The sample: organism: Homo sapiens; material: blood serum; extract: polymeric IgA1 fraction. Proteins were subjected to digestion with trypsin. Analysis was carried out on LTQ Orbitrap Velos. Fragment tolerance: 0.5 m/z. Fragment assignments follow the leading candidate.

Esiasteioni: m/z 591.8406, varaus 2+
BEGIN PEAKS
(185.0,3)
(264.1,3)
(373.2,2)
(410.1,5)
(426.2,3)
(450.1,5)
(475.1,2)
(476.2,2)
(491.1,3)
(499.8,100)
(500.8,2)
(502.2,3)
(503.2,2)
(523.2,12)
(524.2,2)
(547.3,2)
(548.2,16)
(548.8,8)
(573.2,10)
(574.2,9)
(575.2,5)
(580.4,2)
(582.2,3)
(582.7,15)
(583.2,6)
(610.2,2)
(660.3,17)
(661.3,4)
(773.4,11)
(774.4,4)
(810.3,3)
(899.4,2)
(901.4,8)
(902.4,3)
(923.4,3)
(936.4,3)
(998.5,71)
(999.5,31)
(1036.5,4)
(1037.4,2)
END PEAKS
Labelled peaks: y3 +ILK = 373.2; y4 +E = 502.2; y5 +A = 573.2; y6 +S = 660.3; y7 +I = 773.4; y8 +Q = 901.4; y9 +P = 998.5; y9²⁺ = 499.8; y10²⁺ +P = 548.2; b2 +SP = 185.0; b4 +PQ = 410.1; b5 +I = 523.2; b6 +S = 610.2; b8 +AE = 810.3; b9 +I = 923.4; b10 +L = 1036.5; b3-H2O = 264.1; a6 = 582.2; prec-H2O²⁺ = 582.7; b5 13C = 524.2; y6 13C = 661.3; y7 13C = 774.4; y8 13C = 902.4; y9 13C = 999.5; b10 13C = 1037.4
Likeliest peptide: SPPQISAEILK
Reliability: firm, 99%
Calculated mass: 1181.6656 Da
Precursor mass error: +0.9 ppm
Explained intensity: 86%
Observed mass: 1181.667 Da
Termini: one end was not made by the enzyme